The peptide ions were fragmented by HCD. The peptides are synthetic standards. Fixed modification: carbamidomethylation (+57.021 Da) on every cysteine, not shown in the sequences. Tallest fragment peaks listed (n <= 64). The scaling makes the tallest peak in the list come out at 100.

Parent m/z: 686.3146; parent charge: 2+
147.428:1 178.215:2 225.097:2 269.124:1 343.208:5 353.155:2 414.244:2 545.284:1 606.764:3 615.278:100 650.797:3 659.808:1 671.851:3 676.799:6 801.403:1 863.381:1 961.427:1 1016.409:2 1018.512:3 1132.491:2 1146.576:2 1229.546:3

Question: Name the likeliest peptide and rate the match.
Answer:
1) AAPGNCQQMAPAR [99%]

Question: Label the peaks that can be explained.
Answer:
  269.124 internal PGN
  343.208 y3
  414.244 y4
  545.284 y5
  606.764 y11-NH3^2+
  615.278 y11^2+
  650.797 y12^2+
  801.403 y7
  961.427 y8
  1132.491 y10
  1229.546 y11

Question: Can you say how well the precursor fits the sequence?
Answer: Calculation gives m/z 686.3164, hence an error of -2.7 ppm.